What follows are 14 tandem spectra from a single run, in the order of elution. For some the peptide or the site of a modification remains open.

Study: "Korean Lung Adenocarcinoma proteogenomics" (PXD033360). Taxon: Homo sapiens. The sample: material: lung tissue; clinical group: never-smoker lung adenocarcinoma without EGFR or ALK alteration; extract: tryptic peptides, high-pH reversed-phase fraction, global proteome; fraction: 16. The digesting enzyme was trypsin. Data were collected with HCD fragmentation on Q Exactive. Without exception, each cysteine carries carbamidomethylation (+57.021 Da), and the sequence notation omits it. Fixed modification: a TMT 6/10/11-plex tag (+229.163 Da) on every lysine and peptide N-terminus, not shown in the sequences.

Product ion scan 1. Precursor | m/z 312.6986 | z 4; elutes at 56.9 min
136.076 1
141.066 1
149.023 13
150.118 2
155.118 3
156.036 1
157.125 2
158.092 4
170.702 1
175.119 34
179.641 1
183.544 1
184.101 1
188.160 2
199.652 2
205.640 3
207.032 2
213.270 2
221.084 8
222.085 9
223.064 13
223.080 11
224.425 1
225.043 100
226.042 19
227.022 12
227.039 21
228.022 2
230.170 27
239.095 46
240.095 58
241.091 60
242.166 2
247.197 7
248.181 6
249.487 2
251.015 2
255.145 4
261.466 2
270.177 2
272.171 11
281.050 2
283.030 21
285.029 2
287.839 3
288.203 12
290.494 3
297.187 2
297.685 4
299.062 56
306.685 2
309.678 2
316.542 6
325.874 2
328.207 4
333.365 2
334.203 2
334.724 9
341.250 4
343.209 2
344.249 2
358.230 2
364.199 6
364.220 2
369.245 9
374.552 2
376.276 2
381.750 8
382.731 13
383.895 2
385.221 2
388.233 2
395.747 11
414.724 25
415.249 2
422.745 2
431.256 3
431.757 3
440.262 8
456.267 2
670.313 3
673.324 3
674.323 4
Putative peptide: RPPARPAPR as its M+1 isotope (0.90)
Peak annotations: [(158.092, "y1-17"), (175.119, "y1"), (230.170, "cleaved tag"), (242.166, "b2^2"), (255.145, "y2-17"), (272.171, "y2"), (287.839, "y8^3"), (325.874, "b7^3"), (334.203, "y6^2"), (343.209, "y3"), (382.731, "y7^2"), (395.747, "b5-17^2"), (422.745, "y8-17^2"), (431.256, "y8^2"), (431.757, "y8^2 iso1"), (440.262, "y4")]

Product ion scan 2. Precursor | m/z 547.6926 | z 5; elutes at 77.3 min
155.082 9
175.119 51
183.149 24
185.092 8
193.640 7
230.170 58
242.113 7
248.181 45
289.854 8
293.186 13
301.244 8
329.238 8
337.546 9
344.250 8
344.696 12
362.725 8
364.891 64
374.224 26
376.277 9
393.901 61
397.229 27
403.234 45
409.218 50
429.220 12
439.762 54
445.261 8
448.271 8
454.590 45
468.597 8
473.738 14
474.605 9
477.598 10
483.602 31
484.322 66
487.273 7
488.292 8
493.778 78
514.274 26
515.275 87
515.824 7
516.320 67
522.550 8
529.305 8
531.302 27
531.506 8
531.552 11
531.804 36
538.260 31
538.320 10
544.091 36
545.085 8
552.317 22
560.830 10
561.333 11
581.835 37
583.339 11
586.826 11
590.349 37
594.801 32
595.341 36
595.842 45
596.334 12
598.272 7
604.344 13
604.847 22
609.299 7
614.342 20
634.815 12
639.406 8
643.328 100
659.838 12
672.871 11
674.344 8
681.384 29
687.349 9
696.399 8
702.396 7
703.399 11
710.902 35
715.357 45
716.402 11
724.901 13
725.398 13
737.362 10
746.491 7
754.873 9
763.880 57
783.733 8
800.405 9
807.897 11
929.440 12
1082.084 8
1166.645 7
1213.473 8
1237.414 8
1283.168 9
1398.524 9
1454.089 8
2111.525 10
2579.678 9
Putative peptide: RQARPGPQSPGSPLEEERQTQR as its M+1 isotope (0.99)
Peak annotations: [(155.082, "PG internal"), (175.119, "y1"), (185.092, "SP internal"), (193.640, "b1^2"), (230.170, "cleaved tag"), (242.113, "SPG internal"), (293.186, "b3^2"), (344.696, "y5^2"), (362.725, "b4-17^2"), (374.224, "b8^3"), (403.234, "b9^3"), (409.218, "y6^2"), (429.220, "y10^3"), (439.762, "b6-17^2"), (448.271, "b6^2"), (454.590, "b11^3"), (473.738, "y7^2"), (483.602, "b12^3"), (488.292, "b7-17^2"), (514.274, "y4-18"), (515.275, "y4-18 iso1"), (538.260, "y8^2"), (544.091, "precursor-17^5"), (552.317, "b8-17^2"), (560.830, "b8^2"), (561.333, "b8^2 iso1"), (594.801, "y9^2"), (595.341, "b9-18^2"), (595.842, "b9-18^2 iso1"), (598.272, "PLEEE internal"), (604.344, "b9^2"), (604.847, "b9^2 iso1"), (634.815, "y10-17^2"), (643.328, "y10^2"), (672.871, "b11-17^2"), (681.384, "b11^2"), (715.357, "y12^2"), (724.901, "b12^2"), (725.398, "b12^2 iso1"), (754.873, "y13-18^2"), (763.880, "y13^2"), (800.405, "y6-17"), (929.440, "y7-17")]

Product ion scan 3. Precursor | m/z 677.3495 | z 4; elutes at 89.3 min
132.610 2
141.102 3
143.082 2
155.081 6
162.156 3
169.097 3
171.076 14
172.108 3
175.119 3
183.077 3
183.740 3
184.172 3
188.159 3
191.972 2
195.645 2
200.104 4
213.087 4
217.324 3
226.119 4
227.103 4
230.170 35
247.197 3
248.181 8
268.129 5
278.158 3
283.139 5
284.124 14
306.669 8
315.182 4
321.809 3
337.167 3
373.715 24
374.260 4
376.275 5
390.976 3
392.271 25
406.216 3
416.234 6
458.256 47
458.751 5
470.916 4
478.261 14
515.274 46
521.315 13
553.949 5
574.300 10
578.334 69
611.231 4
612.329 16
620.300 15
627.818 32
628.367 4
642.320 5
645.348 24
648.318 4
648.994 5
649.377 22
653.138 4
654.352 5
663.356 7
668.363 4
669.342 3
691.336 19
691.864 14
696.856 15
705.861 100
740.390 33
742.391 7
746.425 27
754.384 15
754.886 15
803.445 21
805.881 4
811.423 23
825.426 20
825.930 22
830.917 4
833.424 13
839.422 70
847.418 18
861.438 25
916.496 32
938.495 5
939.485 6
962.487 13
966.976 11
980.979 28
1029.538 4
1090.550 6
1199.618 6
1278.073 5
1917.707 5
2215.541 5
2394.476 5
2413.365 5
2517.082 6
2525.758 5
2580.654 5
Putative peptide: unidentified

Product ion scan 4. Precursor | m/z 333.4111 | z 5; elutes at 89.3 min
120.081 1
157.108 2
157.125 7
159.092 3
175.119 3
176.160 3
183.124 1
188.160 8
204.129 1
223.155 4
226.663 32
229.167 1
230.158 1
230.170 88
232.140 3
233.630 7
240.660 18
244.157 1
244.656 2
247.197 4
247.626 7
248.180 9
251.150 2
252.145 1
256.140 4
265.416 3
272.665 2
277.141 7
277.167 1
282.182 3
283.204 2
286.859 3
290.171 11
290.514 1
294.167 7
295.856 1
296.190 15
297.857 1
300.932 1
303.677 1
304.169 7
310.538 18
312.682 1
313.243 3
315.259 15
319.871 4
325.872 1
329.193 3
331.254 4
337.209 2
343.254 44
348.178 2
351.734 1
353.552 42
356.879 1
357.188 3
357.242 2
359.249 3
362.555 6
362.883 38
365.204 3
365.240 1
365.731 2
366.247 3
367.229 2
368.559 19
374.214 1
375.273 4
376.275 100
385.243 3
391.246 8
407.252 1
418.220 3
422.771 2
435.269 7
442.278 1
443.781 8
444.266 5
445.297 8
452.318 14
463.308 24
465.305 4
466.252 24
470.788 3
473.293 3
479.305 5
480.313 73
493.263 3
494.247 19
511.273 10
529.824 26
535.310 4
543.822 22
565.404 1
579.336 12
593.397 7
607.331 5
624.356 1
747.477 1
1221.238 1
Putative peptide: LHIHRAEISK as its M+1 isotope (0.99)
Peak annotations: [(223.155, "y2-18^2"), (230.170, "cleaved tag"), (240.660, "b2^2"), (244.157, "b4^3"), (251.150, "HI internal"), (294.167, "HR internal"), (296.190, "b5^3"), (315.259, "a1"), (319.871, "b6^3"), (343.254, "b1"), (357.188, "RAE internal"), (359.249, "y1-17"), (362.883, "b7^3"), (365.204, "HRA internal"), (365.731, "b4^2"), (376.275, "y1"), (407.252, "IHR internal"), (435.269, "b5-17^2"), (443.781, "b5^2"), (445.297, "y2-18"), (452.318, "a2"), (463.308, "y2"), (470.788, "b6-17^2"), (479.305, "b6^2"), (480.313, "b2"), (494.247, "HRAE internal"), (543.822, "b7^2"), (565.404, "a3"), (593.397, "b3")]

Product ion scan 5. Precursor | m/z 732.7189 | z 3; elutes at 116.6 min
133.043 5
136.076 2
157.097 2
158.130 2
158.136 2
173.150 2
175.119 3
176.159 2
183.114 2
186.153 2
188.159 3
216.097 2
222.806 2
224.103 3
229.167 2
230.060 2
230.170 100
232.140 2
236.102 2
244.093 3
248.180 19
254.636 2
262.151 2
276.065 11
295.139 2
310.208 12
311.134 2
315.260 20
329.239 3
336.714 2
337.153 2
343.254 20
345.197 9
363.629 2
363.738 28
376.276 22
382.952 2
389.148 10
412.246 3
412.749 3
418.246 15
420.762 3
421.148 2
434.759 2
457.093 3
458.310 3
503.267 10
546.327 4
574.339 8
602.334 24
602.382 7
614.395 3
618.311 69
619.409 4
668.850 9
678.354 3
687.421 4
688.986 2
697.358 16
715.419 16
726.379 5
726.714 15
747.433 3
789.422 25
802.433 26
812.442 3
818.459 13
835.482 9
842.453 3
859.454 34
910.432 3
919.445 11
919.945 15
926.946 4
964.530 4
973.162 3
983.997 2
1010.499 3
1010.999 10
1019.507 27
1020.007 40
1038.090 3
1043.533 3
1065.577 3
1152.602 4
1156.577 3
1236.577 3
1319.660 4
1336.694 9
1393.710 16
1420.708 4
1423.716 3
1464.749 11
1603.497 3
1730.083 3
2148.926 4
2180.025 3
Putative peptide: LCDLAGPSSTESESRK as its M+1 isotope (0.99)
Peak annotations: [(133.043, "Imm-C(cam)"), (230.170, "cleaved tag"), (276.065, "CD internal"), (310.208, "y3^2"), (315.260, "a1"), (343.254, "b1"), (376.276, "y1"), (389.148, "CDL internal"), (418.246, "y5^2"), (602.382, "y3-17"), (618.311, "b3"), (619.409, "y3"), (668.850, "y10^2"), (697.358, "y11^2"), (726.379, "precursor-18^3"), (726.714, "precursor-17^3"), (789.422, "y13^2"), (802.433, "b5"), (818.459, "y5-17"), (835.482, "y5"), (859.454, "b6"), (910.432, "b15^2"), (926.946, "y15^2"), (964.530, "y6"), (1043.533, "b8"), (1065.577, "y7"), (1152.602, "y8"), (1319.660, "y10-17"), (1336.694, "y10"), (1393.710, "y11"), (1464.749, "y12")]

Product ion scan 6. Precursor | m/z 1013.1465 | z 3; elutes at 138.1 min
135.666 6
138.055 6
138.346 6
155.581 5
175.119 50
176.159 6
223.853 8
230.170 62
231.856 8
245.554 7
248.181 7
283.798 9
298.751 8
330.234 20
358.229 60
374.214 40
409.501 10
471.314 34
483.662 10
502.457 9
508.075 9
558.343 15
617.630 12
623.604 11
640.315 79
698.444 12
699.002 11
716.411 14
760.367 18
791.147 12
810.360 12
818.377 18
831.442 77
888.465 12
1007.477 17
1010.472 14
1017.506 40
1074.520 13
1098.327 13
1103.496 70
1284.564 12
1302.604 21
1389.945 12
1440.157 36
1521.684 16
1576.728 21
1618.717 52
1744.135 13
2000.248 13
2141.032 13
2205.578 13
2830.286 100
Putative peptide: QISGTDGEGNNVPSGDFSREWAEAQR as its M+1 isotope (0.99)
Peak annotations: [(175.119, "y1"), (230.170, "cleaved tag"), (330.234, "a1"), (358.229, "b1"), (374.214, "y3"), (471.314, "b2"), (558.343, "b3"), (640.315, "y10^2"), (716.411, "b5"), (760.367, "y6"), (818.377, "y14^2"), (831.442, "b6"), (888.465, "b7"), (1010.472, "y18^2"), (1017.506, "b8"), (1074.520, "b9"), (1103.496, "y20^2"), (1302.604, "b11"), (1521.684, "y13-17"), (1618.717, "y14-17")]

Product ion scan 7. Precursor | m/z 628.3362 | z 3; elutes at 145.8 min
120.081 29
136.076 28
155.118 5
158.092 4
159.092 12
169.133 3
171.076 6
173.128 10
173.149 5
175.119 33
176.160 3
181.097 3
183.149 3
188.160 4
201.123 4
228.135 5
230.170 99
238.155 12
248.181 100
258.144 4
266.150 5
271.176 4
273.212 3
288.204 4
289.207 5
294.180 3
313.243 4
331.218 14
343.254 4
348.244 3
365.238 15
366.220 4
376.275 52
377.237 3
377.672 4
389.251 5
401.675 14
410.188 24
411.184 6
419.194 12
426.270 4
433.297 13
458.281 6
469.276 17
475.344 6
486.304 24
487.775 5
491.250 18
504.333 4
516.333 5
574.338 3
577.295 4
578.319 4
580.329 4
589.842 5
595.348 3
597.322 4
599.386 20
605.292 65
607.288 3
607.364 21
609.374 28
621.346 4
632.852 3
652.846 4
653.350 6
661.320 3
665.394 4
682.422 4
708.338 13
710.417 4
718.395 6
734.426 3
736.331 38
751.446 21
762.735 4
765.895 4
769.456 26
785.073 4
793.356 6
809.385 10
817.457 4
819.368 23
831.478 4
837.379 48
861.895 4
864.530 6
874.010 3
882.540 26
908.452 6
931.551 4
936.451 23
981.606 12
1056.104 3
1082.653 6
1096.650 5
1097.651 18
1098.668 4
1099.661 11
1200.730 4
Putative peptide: TCNMTVLSM(ox)LPTLR as its M+1 isotope (0.90)
Peak annotations: [(158.092, "y1-17"), (175.119, "y1"), (230.170, "cleaved tag"), (271.176, "y2-17"), (288.204, "y2"), (331.218, "b1"), (389.251, "y3"), (469.276, "y4-17"), (486.304, "y4"), (491.250, "b2"), (577.295, "a3"), (599.386, "y5"), (605.292, "b3"), (682.422, "y6-64"), (708.338, "a4"), (736.331, "b4"), (769.456, "y7-64"), (809.385, "a5"), (819.368, "b5-18"), (837.379, "b5"), (882.540, "y8-64"), (908.452, "a6"), (936.451, "b6"), (981.606, "y9-64"), (1082.653, "y10-64")]

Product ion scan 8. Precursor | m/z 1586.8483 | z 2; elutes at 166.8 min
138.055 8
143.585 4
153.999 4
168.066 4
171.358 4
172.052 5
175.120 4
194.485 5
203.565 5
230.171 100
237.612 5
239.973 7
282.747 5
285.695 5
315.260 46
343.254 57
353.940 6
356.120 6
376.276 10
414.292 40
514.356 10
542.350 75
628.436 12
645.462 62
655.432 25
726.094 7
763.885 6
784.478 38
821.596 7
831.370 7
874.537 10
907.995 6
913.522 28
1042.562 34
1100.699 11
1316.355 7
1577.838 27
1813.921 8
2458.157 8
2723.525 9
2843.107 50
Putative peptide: IAQLEEELEEEQGNTELINDRLK as its M+1 isotope (0.98)
Peak annotations: [(230.171, "cleaved tag"), (315.260, "a1"), (343.254, "b1"), (376.276, "y1"), (414.292, "b2"), (514.356, "a3"), (542.350, "b3"), (628.436, "y3-17"), (645.462, "y3"), (655.432, "b4"), (784.478, "b5"), (874.537, "y5"), (913.522, "b6"), (1042.562, "b7"), (1100.699, "y7"), (1577.838, "precursor-17^2")]

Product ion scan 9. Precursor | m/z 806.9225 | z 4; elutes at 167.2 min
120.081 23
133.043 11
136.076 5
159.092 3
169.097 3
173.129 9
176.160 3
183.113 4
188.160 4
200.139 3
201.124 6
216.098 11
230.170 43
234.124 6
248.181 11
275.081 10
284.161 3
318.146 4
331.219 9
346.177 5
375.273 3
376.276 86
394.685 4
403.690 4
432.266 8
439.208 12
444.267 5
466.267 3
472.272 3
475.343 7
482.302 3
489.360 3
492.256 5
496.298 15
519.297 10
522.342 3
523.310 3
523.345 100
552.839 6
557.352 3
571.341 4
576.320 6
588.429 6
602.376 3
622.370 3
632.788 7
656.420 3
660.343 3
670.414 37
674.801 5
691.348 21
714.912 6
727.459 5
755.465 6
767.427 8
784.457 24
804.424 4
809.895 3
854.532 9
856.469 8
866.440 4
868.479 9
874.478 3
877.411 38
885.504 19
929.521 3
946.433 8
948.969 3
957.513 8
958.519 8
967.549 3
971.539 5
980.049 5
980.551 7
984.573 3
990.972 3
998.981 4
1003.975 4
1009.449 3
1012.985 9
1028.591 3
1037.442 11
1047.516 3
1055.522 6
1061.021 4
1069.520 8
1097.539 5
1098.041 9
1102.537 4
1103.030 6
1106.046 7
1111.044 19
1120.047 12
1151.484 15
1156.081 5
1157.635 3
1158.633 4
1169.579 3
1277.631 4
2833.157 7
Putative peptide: TTSGDDACNLTSFRPATLTVTNFFK as its M+2 isotope (0.99)
Peak annotations: [(120.081, "Imm-F"), (133.043, "Imm-C(cam)"), (169.097, "PA internal"), (173.129, "TV-28 internal"), (183.113, "TV-18 internal"), (201.124, "TV internal"), (216.098, "TN internal"), (230.170, "cleaved tag"), (275.081, "CN internal"), (331.219, "b1"), (376.276, "y1"), (432.266, "b2"), (492.256, "TSFR internal"), (519.297, "b3"), (523.345, "y2"), (576.320, "b4"), (670.414, "y3"), (691.348, "b5"), (767.427, "y4-17"), (784.457, "y4"), (868.479, "y5-17"), (877.411, "b7"), (885.504, "y5"), (929.521, "y14^2"), (967.549, "y6-17"), (971.539, "y15-17^2"), (980.049, "y15^2"), (980.551, "y15^2 iso1"), (984.573, "y6"), (1003.975, "b17-18^2"), (1009.449, "a8"), (1012.985, "b17^2"), (1037.442, "b8"), (1069.520, "b18^2"), (1111.044, "b19-18^2"), (1120.047, "b19^2"), (1151.484, "b9"), (1169.579, "b20^2")]

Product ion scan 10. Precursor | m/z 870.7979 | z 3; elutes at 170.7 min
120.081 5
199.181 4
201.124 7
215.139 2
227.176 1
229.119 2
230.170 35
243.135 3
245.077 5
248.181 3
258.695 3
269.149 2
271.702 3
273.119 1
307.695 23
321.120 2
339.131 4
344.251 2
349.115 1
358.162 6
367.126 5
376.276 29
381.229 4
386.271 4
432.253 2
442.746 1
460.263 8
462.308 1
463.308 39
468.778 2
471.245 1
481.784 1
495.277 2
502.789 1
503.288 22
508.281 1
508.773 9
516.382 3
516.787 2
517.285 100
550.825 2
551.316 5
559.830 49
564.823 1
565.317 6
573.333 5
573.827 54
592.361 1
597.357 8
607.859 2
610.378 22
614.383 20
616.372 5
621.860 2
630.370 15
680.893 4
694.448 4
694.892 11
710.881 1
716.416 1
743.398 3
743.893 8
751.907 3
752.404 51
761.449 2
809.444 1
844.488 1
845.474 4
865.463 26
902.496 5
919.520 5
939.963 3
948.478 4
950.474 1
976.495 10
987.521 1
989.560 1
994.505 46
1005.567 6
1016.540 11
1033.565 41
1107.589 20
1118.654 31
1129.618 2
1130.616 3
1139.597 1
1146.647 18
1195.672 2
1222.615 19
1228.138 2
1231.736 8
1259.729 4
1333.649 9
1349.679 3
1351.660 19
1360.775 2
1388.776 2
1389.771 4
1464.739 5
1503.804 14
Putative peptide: RLDFTGNLIEDIED(-h2o)GTFSK (0.80); alternatively RLDFTGNLIEDIEDGT(-h2o)FSK (0.05)
Peak annotations for the first candidate: [(120.081, "Imm-F"), (199.181, "LI-28 internal"), (201.124, "LD-28 internal"), (215.139, "IE-28 internal"), (227.176, "LI internal"), (229.119, "LD internal"), (230.170, "cleaved tag"), (243.135, "IE internal"), (245.077, "ED internal"), (273.119, "TGN internal"), (307.695, "b3^2"), (358.162, "IED internal"), (376.276, "y1"), (381.229, "b4^2"), (386.271, "b1"), (460.263, "b6^2"), (463.308, "y2"), (471.245, "LIED internal"), (508.281, "b7-18^2"), (508.773, "b7-17^2"), (517.285, "b7^2"), (564.823, "b8-18^2"), (565.317, "b8-17^2"), (573.827, "b8^2"), (592.361, "y3-18"), (597.357, "b3-17"), (610.378, "y3"), (614.383, "b3"), (621.860, "b9-17^2"), (630.370, "b9^2"), (694.892, "b10^2"), (743.398, "b11-18^2"), (743.893, "b11-17^2"), (752.404, "b11^2"), (761.449, "b4"), (844.488, "b5-18"), (845.474, "b5-17"), (865.463, "y6"), (902.496, "b6-17"), (919.520, "b6"), (976.495, "y7-18"), (994.505, "y7"), (1005.567, "a7"), (1016.540, "b7-17"), (1033.565, "b7"), (1107.589, "y8"), (1118.654, "a8"), (1129.618, "b8-17"), (1146.647, "b8"), (1222.615, "y9"), (1231.736, "a9"), (1259.729, "b9"), (1333.649, "y10-18"), (1351.660, "y10"), (1360.775, "a10"), (1388.776, "b10"), (1464.739, "y11"), (1503.804, "b11")]

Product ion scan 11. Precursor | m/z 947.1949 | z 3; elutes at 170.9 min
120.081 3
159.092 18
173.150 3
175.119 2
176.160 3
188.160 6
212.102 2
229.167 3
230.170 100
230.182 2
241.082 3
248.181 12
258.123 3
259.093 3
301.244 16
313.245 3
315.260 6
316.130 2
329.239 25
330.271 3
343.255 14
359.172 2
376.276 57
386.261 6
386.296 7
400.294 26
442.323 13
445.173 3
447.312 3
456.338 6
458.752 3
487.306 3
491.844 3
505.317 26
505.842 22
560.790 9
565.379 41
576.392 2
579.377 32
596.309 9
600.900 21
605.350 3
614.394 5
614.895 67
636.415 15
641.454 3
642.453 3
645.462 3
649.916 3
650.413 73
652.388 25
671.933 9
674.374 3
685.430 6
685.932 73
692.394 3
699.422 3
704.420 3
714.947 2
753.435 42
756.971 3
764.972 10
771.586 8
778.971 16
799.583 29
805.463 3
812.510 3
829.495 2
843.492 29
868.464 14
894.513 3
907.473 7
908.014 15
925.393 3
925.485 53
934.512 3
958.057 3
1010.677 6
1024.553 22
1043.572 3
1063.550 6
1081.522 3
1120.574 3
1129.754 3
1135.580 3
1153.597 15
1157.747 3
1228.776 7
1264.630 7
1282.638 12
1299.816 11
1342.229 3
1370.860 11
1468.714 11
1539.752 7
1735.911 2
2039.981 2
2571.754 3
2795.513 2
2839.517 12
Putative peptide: VLKPNFAAAWEEVGDTFEK as its M+1 isotope (0.99)
Peak annotations: [(120.081, "Imm-F"), (159.092, "Imm-W"), (212.102, "PN internal"), (230.170, "cleaved tag"), (241.082, "EE-18 internal"), (258.123, "AW internal"), (259.093, "EE internal"), (301.244, "a1"), (316.130, "WE internal"), (329.239, "b1"), (359.172, "PNF internal"), (376.276, "y1"), (400.294, "b3^2"), (442.323, "b2"), (445.173, "WEE internal"), (487.306, "y2-18"), (505.317, "y2"), (505.842, "b5^2"), (579.377, "b6^2"), (614.895, "b7^2"), (650.413, "b8^2"), (652.388, "y3"), (685.932, "b9^2"), (753.435, "y4"), (771.586, "a3"), (778.971, "b10^2"), (799.583, "b3"), (843.492, "b11^2"), (868.464, "y5"), (907.473, "y6-18"), (908.014, "b12^2"), (925.485, "y6"), (1010.677, "b5"), (1024.553, "y7"), (1043.572, "b15^2"), (1129.754, "a6"), (1135.580, "y8-18"), (1153.597, "y8"), (1157.747, "b6"), (1228.776, "b7"), (1264.630, "y9-18"), (1282.638, "y9"), (1299.816, "b8"), (1370.860, "b9"), (1468.714, "y10"), (1539.752, "y11"), (2039.981, "y16")]

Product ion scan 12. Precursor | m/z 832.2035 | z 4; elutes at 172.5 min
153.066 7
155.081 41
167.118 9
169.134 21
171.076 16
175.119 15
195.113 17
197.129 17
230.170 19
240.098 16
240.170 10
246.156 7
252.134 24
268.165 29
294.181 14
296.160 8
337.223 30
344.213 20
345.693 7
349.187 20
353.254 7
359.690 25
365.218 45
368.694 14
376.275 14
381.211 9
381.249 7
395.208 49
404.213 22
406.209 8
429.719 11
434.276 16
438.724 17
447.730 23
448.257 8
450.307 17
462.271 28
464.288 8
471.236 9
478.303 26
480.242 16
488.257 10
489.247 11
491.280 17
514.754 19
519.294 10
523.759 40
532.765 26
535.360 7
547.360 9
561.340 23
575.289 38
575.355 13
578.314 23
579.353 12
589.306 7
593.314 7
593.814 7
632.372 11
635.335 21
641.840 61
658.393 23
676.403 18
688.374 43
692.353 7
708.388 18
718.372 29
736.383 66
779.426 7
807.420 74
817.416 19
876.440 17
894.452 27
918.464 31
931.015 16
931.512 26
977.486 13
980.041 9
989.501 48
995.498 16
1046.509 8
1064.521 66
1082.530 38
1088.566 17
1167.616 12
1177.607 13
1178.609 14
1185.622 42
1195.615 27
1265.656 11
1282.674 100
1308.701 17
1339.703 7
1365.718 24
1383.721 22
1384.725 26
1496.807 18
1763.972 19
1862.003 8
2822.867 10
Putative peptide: NFSGTASTSLLGPPPGLLTPPVATELSQNAR as its M+3 isotope (0.99)
Peak annotations: [(155.081, "GP internal"), (167.118, "PP-28 internal"), (169.134, "PV-28 internal"), (175.119, "y1"), (195.113, "PP internal"), (197.129, "PV internal"), (230.170, "cleaved tag"), (246.156, "y2"), (252.134, "GPP internal"), (268.165, "LGP internal"), (294.181, "PPV internal"), (296.160, "TPP internal"), (344.213, "b1"), (349.187, "GPPP internal"), (365.218, "LGPP internal"), (381.249, "LLGP internal"), (462.271, "PPPGL internal"), (471.236, "y4-17"), (478.303, "PPGLL internal"), (488.257, "y4"), (491.280, "b2"), (575.289, "y5"), (575.355, "PPPGLL internal"), (578.314, "b3"), (579.353, "PPGLLT internal"), (593.314, "y11^2"), (593.814, "y11^2 iso1"), (635.335, "b4"), (641.840, "y12^2"), (688.374, "y6"), (708.388, "a5"), (718.372, "b5-18"), (736.383, "b5"), (779.426, "a6"), (807.420, "b6"), (817.416, "y7"), (876.440, "b7-18"), (894.452, "b7"), (918.464, "y8"), (931.015, "y18^2"), (931.512, "y18^2 iso1"), (977.486, "b8-18"), (989.501, "y9"), (995.498, "b8"), (1064.521, "b9-18"), (1082.530, "b9"), (1088.566, "y10"), (1167.616, "y11-18"), (1177.607, "b10-18"), (1178.609, "b10-18 iso1"), (1185.622, "y11"), (1195.615, "b10"), (1265.656, "y12-17"), (1282.674, "y12"), (1308.701, "b11"), (1365.718, "b12"), (1383.721, "y13"), (1384.725, "y13 iso1"), (1496.807, "y14"), (1763.972, "y17")]

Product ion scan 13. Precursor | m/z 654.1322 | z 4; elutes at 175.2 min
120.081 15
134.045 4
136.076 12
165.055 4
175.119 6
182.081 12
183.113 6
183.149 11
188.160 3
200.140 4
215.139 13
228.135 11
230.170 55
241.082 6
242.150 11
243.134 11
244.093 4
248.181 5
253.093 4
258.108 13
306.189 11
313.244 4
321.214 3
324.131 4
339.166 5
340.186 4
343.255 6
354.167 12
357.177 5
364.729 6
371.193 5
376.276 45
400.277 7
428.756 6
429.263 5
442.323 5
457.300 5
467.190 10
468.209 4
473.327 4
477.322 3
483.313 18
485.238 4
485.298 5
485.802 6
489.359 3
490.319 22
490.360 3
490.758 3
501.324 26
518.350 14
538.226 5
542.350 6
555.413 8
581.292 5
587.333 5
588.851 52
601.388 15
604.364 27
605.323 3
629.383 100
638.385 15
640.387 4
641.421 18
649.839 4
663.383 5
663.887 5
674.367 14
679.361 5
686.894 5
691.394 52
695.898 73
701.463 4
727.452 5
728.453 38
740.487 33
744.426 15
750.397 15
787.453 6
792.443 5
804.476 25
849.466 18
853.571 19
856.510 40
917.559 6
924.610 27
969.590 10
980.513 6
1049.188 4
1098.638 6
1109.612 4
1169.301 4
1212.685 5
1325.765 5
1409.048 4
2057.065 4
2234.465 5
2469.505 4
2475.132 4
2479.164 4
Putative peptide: LGTQVQLENLQELLLSNNK as its M+1 isotope (0.99)
Peak annotations: [(230.170, "cleaved tag"), (339.166, "LEN-18 internal"), (343.255, "b1"), (357.177, "LEN internal"), (371.193, "QLE internal"), (376.276, "y1"), (400.277, "b2"), (473.327, "a3"), (483.313, "b3-18"), (485.238, "QLEN internal"), (490.319, "y2"), (501.324, "b3"), (587.333, "y3-17"), (601.388, "a4"), (604.364, "y3"), (629.383, "b4"), (674.367, "y4-17"), (691.394, "y4"), (728.453, "b5"), (787.453, "y5-17"), (804.476, "y5"), (856.510, "b6"), (917.559, "y6"), (969.590, "b7"), (1098.638, "b8"), (1212.685, "b9"), (1325.765, "b10")]

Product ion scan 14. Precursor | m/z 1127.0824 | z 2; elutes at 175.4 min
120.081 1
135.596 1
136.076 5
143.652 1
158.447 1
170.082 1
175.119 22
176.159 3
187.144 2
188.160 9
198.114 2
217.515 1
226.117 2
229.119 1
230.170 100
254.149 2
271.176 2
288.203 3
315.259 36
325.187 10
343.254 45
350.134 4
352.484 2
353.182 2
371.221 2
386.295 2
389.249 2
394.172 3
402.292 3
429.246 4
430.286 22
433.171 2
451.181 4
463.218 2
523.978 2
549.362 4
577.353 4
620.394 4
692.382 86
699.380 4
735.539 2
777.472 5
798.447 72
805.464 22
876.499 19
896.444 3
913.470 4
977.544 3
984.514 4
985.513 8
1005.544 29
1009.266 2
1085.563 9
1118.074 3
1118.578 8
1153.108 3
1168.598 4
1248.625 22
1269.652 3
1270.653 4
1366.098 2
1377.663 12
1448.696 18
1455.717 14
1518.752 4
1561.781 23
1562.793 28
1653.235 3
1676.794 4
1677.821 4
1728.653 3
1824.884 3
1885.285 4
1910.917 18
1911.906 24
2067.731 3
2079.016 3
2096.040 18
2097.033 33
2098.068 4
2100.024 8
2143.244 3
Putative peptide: ISFDLAEYTADVD(-h2o)GVGTLR (0.85)
Peak annotations: [(120.081, "Imm-F"), (136.076, "Imm-Y"), (175.119, "y1"), (229.119, "DL internal"), (230.170, "cleaved tag"), (271.176, "y2-17"), (288.203, "y2"), (315.259, "a1"), (343.254, "b1"), (350.134, "SFD internal"), (353.182, "VD(-h2o)GV internal"), (389.249, "y3"), (402.292, "a2"), (429.246, "y4-17"), (430.286, "b2"), (451.181, "YTAD internal"), (463.218, "SFDL internal"), (549.362, "a3"), (577.353, "b3"), (692.382, "b4"), (699.380, "y7"), (777.472, "a5"), (798.447, "y8"), (805.464, "b5"), (876.499, "b6"), (896.444, "y9-17"), (913.470, "y9"), (977.544, "a7"), (984.514, "y10"), (1005.544, "b7"), (1085.563, "y11"), (1118.074, "precursor-18^2"), (1118.578, "precursor-17^2"), (1168.598, "b8"), (1248.625, "y12"), (1269.652, "b9"), (1270.653, "b9 iso1"), (1377.663, "y13"), (1448.696, "y14"), (1455.717, "b11"), (1561.781, "y15"), (1562.793, "y15 iso1"), (1676.794, "y16"), (1910.917, "y18"), (1911.906, "y18 iso1")]